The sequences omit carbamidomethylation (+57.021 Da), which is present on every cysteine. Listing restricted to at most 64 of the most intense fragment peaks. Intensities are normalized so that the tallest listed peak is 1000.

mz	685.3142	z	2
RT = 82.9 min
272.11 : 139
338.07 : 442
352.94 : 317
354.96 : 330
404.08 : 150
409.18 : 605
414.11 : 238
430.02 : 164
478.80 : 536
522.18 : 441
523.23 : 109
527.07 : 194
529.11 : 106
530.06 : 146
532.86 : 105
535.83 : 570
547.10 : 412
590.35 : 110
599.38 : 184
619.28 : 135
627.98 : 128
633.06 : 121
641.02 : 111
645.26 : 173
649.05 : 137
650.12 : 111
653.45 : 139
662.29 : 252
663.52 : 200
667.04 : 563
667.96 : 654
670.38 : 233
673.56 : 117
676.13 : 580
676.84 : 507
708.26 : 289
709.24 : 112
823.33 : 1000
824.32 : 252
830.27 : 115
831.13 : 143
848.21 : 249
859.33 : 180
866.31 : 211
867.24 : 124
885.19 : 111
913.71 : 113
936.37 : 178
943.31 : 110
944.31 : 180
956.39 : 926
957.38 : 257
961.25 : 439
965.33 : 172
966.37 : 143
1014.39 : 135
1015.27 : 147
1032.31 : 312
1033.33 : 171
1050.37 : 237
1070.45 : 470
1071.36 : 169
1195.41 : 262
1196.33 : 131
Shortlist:
- DGM(ox)NLDWLAYR (firm)
Formula: C60H88N16O19S | Calculated monoisotopic mass: 1368.6132 Da | Intensity explained: 47% | Bonds covered: 10 of 10 | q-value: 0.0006 | Protein: Tryptophanase (tnaA, Q8XB34) | Position in protein: 324-334 | Organism: Escherichia coli | Specificity: one end was not made by the enzyme | Residues whose order the peaks leave open: none
Matched peaks: 823.33 y6 | 409.18 y3 | 676.13 p-H2O 2+ | 338.07 y2 | 522.18 y4 | 961.25 b8 | 547.10 b5 | 354.96 y5 2+ | 1032.31 b9 | 708.26 y5 | 1195.41 b10 | 824.32 y6 isotope | 848.21 b7 | 1050.37 y8 | 599.38 y9 2+ | 944.31 b8-NH3 | 936.37 y7 | 1033.33 b9 isotope | 1015.27 b9-NH3 | 530.06 b5-NH3 | 831.13 b7-NH3 | 1014.39 b9-H2O | 1196.33 b10 isotope | 627.98 y10 2+ | 830.27 b7-H2O | 709.24 y5 isotope | 943.31 b8-H2O | 523.23 y4 isotope | 529.11 b5-H2O

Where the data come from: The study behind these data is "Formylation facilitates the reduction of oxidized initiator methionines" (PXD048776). Taxonomy: Escherichia coli. Experimental condition: method: C18 nanoLC, Orbitrap Fusion Lumos, positive mode, DDA CID. Proteolytic enzyme: trypsin. Method used for fragmentation: CID. Fragments were measured at unit resolution, so match them within 0.5 m/z.